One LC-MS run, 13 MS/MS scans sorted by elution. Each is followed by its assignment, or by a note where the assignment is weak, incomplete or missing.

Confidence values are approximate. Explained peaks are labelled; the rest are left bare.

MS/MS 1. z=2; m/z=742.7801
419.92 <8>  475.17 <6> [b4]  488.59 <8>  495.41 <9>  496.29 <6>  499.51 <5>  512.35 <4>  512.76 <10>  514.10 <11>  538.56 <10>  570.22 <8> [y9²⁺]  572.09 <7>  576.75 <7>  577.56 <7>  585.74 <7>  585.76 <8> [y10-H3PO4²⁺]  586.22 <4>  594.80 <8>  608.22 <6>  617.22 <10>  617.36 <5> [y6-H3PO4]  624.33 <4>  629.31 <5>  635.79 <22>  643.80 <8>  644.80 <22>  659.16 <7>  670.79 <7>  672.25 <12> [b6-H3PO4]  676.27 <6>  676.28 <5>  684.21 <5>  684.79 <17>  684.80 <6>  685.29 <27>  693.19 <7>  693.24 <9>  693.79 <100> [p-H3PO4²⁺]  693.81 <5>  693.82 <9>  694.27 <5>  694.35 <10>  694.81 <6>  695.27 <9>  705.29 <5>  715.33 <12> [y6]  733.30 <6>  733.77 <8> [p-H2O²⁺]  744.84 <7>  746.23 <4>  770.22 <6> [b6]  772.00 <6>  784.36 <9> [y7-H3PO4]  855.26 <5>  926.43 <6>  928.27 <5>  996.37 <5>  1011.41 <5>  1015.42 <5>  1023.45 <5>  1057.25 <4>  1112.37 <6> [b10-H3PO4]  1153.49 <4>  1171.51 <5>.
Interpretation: SEEEQS(+79.97)SSS(+79.97)VKK, low, 40% or SEEEQS(+79.97)SS(+79.97)SVKK, very low, 35% or SEEEQS(+79.97)S(+79.97)SSVKK, very low, 25%
Species: Homo sapiens

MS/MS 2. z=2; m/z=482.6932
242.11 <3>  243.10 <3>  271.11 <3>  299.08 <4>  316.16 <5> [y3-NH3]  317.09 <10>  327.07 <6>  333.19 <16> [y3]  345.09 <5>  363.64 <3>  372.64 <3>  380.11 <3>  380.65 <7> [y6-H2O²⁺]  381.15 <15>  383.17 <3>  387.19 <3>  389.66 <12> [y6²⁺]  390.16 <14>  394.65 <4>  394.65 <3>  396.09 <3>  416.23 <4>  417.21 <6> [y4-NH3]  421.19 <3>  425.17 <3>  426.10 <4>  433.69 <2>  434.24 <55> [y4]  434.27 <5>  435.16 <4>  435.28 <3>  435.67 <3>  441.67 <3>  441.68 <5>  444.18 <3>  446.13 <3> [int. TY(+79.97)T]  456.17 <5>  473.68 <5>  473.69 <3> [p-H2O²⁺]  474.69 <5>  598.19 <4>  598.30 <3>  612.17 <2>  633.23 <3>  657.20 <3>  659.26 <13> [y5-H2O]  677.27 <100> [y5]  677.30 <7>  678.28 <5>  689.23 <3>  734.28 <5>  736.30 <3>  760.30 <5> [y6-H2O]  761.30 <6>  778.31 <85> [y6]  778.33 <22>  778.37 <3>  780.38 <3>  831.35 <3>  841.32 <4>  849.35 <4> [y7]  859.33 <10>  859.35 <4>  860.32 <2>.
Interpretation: DATY(+79.97)TSAR, high, 99%
Chemical formula: C36H58N11O18P | Explained intensity: 57% | Species: Homo sapiens

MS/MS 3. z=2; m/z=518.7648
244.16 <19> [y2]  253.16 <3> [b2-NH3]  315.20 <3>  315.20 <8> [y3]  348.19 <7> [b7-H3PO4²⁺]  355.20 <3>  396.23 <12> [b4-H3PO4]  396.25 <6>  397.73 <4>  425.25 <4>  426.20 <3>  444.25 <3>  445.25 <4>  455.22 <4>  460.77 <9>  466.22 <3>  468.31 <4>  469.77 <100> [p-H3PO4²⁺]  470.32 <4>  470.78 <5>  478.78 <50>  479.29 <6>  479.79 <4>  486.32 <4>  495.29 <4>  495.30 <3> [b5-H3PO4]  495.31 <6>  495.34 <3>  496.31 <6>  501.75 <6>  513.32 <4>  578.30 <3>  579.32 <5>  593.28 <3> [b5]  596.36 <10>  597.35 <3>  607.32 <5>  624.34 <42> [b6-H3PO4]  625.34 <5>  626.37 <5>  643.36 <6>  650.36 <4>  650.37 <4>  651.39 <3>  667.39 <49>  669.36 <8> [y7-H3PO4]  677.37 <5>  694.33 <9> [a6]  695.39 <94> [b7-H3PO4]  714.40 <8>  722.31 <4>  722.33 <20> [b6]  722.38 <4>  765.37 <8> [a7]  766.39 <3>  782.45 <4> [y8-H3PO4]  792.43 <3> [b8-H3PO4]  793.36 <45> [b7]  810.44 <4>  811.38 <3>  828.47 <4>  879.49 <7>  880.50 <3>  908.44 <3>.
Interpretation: RLGS(+79.97)VEAPK, high, 99%
Chemical formula: C41H74N13O16P | Explained intensity: 56% | Species: Homo sapiens

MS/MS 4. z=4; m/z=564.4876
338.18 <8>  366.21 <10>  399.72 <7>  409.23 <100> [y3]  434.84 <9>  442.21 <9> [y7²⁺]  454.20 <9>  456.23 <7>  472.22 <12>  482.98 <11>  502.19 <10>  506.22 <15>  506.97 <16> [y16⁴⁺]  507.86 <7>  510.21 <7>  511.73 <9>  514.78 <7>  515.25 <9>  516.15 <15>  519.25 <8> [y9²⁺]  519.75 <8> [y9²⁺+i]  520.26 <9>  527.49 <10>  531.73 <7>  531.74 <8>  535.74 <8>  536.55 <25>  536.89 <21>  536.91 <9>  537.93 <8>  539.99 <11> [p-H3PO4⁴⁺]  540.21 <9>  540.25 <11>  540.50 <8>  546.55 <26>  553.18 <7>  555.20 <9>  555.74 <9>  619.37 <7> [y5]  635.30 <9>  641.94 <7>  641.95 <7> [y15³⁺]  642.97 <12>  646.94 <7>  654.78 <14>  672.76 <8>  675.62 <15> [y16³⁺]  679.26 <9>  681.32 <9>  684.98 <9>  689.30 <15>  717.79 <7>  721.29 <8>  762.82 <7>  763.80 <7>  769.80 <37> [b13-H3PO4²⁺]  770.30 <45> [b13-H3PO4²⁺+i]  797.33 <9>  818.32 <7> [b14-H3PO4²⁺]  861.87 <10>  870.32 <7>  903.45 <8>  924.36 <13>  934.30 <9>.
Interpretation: DDTSRY(+79.97)DERPGPS(+79.97)PLPHR, medium, 65% or DDTS(+79.97)RYDERPGPS(+79.97)PLPHR, very low, 15% or DDT(+79.97)SRYDERPGPS(+79.97)PLPHR, very low, 5%
Species: Homo sapiens

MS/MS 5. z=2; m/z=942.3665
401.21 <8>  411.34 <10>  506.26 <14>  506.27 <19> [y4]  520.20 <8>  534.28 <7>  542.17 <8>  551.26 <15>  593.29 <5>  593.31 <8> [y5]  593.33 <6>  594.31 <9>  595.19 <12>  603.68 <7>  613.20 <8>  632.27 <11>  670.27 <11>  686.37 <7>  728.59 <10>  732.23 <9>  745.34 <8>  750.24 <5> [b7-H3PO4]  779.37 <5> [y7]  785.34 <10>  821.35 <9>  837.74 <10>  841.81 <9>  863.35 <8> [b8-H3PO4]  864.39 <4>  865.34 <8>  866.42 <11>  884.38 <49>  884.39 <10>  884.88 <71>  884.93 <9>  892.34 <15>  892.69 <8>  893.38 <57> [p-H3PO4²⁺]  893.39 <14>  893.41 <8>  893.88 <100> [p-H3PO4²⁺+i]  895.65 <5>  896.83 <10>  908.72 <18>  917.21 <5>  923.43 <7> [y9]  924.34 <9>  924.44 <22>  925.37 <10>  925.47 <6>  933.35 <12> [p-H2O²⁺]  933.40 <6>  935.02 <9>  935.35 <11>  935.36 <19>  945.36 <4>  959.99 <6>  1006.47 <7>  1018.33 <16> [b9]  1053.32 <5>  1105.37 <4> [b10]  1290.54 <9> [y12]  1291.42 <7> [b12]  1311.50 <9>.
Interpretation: T(+79.97)HSTSSS(+79.97)LGSGESPFSR, very low, 25% or THS(+79.97)TSSS(+79.97)LGSGESPFSR, very low, 20% or THSTS(+79.97)SS(+79.97)LGSGESPFSR, very low, 10% or T(+79.97)HSTSS(+79.97)SLGSGESPFSR, very low, 10%

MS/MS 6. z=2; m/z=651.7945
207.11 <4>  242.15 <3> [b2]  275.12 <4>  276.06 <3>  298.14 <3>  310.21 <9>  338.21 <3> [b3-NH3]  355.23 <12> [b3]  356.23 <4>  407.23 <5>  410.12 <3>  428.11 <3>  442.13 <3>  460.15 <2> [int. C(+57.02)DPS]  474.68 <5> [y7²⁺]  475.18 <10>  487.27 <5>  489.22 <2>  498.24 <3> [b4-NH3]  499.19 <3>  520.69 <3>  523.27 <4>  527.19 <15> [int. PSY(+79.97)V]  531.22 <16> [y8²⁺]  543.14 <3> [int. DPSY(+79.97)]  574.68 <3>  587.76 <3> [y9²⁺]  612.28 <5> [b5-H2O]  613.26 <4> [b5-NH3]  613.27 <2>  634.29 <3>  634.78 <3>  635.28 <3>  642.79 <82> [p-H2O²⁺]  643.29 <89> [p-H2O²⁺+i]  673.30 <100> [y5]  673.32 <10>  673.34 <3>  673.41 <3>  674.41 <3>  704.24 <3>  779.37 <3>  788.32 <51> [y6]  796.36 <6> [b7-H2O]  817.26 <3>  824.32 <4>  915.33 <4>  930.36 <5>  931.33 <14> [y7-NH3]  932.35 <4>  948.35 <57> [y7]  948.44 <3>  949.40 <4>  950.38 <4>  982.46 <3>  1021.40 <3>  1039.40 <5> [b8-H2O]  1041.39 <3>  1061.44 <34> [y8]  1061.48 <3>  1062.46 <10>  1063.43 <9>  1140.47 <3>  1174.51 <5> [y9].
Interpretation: QLIC(+57.02)DPSY(+79.97)VK, high, 99%
Chemical formula: C54H88N13O20PS | Explained intensity: 75% | Species: Homo sapiens

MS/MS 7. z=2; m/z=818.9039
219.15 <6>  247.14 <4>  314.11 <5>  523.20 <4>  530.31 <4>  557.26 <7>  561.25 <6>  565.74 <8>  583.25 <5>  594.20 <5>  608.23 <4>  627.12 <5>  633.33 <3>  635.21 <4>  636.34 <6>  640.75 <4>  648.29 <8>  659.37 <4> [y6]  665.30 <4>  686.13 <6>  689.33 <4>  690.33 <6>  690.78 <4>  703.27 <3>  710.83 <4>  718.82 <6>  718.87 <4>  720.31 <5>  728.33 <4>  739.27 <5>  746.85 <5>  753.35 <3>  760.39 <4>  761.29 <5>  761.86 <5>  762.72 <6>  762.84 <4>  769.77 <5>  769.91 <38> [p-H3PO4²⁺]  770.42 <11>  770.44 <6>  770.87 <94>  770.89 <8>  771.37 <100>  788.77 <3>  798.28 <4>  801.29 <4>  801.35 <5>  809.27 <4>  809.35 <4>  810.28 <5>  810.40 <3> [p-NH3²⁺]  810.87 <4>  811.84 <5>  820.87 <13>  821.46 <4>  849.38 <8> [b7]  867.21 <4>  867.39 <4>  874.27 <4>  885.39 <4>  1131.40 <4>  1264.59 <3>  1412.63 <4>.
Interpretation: T(+79.97)VSPDRLELEAAQK, low, 50% or TVS(+79.97)PDRLELEAAQK, very low, 5%

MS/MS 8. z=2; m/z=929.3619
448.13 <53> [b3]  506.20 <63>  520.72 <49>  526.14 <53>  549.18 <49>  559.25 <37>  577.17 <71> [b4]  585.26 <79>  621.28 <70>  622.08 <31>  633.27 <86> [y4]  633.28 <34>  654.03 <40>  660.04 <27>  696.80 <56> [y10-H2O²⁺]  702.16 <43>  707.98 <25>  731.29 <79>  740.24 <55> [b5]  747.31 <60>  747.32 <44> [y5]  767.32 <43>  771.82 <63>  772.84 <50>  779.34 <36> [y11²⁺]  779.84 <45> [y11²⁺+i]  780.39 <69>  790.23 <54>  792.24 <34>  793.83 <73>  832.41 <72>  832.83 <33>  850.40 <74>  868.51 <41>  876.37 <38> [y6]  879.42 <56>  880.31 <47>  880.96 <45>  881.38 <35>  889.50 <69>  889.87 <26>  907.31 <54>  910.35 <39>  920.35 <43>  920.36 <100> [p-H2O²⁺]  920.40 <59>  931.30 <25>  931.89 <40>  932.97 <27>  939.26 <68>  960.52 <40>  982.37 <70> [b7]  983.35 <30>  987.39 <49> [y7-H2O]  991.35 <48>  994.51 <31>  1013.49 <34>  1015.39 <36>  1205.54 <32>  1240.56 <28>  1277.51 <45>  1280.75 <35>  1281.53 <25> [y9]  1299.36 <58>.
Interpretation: GY(+79.97)FEYIEENKY(+79.97)SR, fairly high, 95%
Chemical formula: C78H110N18O31P2 | Explained intensity: 23% | Species: Homo sapiens

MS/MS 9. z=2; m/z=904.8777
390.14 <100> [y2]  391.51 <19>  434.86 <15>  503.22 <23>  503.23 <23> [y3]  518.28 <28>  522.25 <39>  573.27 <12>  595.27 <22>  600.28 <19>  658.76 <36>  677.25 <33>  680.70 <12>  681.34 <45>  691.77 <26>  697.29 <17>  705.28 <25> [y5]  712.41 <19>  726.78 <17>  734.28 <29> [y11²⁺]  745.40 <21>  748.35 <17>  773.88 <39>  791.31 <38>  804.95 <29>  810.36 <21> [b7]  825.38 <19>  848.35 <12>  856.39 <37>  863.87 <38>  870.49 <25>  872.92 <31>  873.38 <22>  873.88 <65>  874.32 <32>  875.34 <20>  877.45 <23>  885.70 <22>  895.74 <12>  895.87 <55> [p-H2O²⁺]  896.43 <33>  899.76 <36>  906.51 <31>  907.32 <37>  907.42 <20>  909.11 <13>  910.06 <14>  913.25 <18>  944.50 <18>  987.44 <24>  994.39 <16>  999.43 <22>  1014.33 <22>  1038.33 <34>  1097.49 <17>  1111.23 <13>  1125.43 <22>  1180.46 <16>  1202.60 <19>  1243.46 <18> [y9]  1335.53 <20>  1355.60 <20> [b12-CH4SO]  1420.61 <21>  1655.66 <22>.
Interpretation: DLISHDEM(+15.99)FSDIY(+79.97)K, fairly high, 90%
Chemical formula: C76H114N17O30PS | Explained intensity: 18% | Species: Homo sapiens

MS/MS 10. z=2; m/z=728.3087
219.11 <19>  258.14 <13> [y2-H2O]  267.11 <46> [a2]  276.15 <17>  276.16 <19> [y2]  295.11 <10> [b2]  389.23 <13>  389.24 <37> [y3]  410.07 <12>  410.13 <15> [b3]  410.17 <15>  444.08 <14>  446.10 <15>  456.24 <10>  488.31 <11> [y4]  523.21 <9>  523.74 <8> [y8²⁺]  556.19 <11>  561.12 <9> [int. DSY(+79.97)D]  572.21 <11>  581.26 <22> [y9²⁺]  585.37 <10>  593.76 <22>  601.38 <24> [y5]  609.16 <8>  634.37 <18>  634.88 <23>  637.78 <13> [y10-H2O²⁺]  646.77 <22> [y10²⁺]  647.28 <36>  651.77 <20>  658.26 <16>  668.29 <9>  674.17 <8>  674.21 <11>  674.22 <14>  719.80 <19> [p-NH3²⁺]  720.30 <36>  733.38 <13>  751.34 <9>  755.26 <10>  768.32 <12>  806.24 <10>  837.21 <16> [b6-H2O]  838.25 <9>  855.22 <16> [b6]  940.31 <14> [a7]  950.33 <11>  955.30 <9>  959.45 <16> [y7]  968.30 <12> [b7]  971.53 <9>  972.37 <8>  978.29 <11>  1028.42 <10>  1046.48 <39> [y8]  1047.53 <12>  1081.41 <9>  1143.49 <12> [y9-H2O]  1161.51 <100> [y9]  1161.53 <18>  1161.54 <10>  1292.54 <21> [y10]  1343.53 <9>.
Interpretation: YMDSY(+79.97)DIVLEK, high, 99%
Chemical formula: C62H95N12O24PS | Explained intensity: 48% | Species: Homo sapiens

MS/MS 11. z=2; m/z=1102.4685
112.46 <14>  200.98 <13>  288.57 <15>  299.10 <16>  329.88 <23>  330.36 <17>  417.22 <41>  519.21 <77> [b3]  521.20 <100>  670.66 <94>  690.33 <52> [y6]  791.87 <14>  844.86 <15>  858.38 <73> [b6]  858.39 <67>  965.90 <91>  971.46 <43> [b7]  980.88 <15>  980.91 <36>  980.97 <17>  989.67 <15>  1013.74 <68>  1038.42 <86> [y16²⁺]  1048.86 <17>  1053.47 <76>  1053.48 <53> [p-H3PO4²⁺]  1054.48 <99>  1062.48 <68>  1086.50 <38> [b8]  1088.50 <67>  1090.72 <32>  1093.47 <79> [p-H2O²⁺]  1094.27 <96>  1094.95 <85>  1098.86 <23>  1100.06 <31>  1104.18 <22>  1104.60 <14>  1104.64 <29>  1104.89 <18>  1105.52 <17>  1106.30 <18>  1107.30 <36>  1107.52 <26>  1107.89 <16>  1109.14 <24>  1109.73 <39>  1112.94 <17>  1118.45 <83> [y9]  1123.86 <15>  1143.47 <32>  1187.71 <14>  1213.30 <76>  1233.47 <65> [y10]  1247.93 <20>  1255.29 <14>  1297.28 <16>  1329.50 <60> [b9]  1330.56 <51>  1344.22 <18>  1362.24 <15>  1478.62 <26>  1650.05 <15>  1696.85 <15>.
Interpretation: KFY(+79.97)PLEIDY(+79.97)GQDEEAVK, fairly high, 90%
Chemical formula: C94H140N20O37P2 | Explained intensity: 27% | Species: Homo sapiens

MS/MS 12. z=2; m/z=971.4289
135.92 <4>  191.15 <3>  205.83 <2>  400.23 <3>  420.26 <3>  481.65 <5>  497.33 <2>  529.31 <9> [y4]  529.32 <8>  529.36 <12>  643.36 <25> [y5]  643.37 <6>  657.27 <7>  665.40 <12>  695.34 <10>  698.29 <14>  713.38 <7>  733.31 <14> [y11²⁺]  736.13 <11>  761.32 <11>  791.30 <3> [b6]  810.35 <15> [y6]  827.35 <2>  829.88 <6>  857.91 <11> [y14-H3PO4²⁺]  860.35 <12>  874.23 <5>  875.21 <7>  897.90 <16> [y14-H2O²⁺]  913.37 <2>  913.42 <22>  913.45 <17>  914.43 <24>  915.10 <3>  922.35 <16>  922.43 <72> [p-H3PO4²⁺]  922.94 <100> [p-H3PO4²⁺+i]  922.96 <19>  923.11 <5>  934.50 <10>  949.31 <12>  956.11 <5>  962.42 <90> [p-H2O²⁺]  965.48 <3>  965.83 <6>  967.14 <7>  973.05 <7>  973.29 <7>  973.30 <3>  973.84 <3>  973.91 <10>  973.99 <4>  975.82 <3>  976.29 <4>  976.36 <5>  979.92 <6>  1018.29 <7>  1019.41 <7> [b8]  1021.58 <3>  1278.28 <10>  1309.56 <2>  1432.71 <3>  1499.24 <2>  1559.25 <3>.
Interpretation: EISFAY(+79.97)EVLS(+79.97)NPEKR, high, 98%
Chemical formula: C80H126N20O32P2 | Explained intensity: 49% | Species: Homo sapiens

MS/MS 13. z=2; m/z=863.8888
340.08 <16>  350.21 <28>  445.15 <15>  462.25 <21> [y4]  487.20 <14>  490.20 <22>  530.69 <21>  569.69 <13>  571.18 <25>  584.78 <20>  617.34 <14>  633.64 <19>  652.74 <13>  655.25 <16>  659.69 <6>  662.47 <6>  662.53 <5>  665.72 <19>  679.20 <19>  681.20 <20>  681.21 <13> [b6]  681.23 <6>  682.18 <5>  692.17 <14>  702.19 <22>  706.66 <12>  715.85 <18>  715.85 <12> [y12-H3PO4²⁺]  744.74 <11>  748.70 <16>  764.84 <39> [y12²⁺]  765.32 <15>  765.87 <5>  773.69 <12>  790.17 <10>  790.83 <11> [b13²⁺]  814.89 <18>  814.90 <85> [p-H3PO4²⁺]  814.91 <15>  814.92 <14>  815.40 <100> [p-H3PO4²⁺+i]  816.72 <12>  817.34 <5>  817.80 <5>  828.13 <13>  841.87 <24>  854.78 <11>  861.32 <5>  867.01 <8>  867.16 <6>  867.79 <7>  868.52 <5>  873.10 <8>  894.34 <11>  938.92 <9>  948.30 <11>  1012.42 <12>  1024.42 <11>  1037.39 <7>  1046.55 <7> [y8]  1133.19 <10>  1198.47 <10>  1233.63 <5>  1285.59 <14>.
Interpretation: TPS(+79.97)EADRWLEEVSK, fairly high, 85%
Chemical formula: C71H112N19O29P | Explained intensity: 29% | Species: Homo sapiens

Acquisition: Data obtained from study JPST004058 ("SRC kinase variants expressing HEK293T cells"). Sample organism: Homo sapiens. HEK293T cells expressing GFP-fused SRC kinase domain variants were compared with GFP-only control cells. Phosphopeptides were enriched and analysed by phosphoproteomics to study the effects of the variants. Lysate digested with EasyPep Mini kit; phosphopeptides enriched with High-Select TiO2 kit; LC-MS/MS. Sample conditions: strain: HEK293T; material: cell lysate; extract: TiO2 phosphopeptide enrichment. The proteins were cleaved with trypsin.